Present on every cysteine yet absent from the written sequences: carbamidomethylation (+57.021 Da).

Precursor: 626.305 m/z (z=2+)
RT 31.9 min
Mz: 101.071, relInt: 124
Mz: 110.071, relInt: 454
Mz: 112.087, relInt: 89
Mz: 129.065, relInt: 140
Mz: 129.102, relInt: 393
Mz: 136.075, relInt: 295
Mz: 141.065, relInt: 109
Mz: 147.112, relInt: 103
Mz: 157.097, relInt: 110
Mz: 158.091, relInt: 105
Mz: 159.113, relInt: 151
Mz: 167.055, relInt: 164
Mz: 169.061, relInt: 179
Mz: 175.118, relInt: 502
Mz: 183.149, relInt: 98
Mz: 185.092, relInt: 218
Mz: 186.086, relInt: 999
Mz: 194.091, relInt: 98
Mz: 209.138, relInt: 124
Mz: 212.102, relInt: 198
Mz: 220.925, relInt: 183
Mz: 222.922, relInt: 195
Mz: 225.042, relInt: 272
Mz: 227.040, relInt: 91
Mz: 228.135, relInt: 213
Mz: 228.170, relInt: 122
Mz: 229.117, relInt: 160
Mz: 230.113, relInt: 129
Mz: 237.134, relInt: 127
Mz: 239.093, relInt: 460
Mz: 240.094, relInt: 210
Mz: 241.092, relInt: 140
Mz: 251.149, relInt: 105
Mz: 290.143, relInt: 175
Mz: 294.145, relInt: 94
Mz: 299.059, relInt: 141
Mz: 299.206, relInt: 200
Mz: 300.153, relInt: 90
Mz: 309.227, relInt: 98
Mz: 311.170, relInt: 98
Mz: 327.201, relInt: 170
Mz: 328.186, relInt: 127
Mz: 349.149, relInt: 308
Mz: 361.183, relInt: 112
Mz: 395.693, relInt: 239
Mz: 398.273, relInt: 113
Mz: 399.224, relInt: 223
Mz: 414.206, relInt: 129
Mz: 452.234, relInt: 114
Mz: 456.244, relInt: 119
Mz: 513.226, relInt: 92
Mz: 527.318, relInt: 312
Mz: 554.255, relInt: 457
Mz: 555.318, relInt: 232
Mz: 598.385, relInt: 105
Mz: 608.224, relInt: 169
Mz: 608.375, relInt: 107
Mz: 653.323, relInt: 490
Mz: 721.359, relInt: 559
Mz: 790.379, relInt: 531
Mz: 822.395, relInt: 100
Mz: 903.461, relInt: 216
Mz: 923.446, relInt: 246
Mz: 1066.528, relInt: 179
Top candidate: GQYLHVSYER [99%]
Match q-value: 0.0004 | From protein: Glucokinase (glk, A0A0K2G7X1) | Protein's organism: Nitrospira moscoviensis | Neutral mass: 1250.595 Da | Residues the ladder does not order: G1-Q2, S7-E9
Fragment ions: Q immonium (101.071); H immonium (110.071); R-NH3 immonium (112.087); Y immonium (136.075); a2 (158.091); b2-NH3 (169.061); y1 (175.118); b2 (186.086); b5²⁺ (300.153); b3 (349.149); y6²⁺ (395.693); y7²⁺ (452.234); y4 (554.255); y5 (653.323); y6 (790.379); y7 (903.461); y8 (1066.528)

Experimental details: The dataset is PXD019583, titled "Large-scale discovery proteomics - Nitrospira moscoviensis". The biological source of the sample is Nitrospira moscoviensis. Sample details: run type: fraction series; strain: M-1; genome: NZ_CP011801.1; material: cells; medium: NOB mineral salts medium with nitrite; setting: membrane bioreactor, steady state; extract: soluble protein fraction, high pH reversed-phase fractionated; fraction: high pH fraction 3. The enzyme used for digestion was trypsin. Data were collected on Q Exactive.